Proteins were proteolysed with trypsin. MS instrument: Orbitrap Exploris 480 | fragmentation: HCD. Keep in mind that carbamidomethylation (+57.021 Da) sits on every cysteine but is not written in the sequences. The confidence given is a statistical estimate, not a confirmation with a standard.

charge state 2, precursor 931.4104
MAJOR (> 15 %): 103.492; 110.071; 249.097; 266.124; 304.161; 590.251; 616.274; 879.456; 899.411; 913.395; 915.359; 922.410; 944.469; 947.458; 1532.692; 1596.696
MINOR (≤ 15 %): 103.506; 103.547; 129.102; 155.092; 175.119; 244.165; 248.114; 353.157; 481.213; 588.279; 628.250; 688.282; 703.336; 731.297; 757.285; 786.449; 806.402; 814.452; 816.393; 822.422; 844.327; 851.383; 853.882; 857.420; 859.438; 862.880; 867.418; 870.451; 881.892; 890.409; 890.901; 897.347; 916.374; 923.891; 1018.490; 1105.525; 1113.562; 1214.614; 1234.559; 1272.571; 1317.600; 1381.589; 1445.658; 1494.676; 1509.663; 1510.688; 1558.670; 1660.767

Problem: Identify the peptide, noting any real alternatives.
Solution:
1. HQSQM[Oxidation]ESAPFLGNDER (0.99)

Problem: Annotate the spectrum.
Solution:
y1 175.119
y2 304.161
y5 590.251
y6 703.336
y8 947.458
y9 1018.490
y10 1105.525
y11 1234.559
y12 1381.589
y13 1509.663
y14 1596.696
y15++ 862.880
b2 266.124
b3 353.157
b4 481.213
b5 628.250
b6 757.285
b7 844.327
b8 915.359
b11 1272.571
b14 1558.670
y12-CH4SO 1317.600
y13-CH4SO 1445.658
y14-CH4SO 1532.692
y15-H2O++ 853.882
b2-H2O 248.114
b2-NH3 249.097
b8-H2O 897.347
precursor-CH4SO++ 899.411
precursor-H2O++ 922.410
imm(H) 110.071

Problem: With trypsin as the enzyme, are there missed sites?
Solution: Missed cleavages: none.